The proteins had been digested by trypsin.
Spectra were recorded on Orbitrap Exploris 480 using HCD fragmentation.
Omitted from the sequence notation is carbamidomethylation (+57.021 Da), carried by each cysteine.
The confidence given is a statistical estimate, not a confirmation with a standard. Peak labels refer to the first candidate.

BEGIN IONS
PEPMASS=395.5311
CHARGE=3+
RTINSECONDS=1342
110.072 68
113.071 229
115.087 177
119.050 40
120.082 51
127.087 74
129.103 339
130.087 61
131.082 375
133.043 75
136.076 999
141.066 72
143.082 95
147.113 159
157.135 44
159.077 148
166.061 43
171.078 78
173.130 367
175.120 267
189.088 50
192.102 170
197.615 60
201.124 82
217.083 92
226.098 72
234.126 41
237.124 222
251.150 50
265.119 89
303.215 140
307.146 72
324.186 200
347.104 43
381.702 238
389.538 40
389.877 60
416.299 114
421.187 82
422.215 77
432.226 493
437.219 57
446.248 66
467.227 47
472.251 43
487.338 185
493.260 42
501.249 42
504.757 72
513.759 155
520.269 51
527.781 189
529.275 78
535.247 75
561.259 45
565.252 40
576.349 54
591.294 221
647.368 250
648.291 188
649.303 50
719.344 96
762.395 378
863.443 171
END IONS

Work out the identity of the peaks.
131.082: a2
133.043: Imm-C(cam)
136.076: Imm-Y
141.066: b2-H2O
159.077: b2
175.120: y1
189.088: internal TD-CO
217.083: internal TD
237.124: internal TY-CO
265.119: internal TY
303.215: y2
324.186: y5²⁺
347.104: internal DCA
381.702: y6²⁺
416.299: y3
432.226: y7²⁺
487.338: y4
504.757: y8-H2O²⁺
513.759: y8²⁺
647.368: y5
762.395: y6
863.443: y7

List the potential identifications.
GTYTDCAIKR
Conf.: confident, 99%

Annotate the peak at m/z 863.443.
The identity of the m/z 863.443 peak is y7: the last 7 residues (TDCAIKR), charge 1+.

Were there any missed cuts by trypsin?
1: after K9.

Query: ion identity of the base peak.
m/z 136.076, ion Imm-Y, the immonium ion of tyrosine.

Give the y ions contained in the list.
y1, y2, y3, y4, y5, y6, y7 and y8.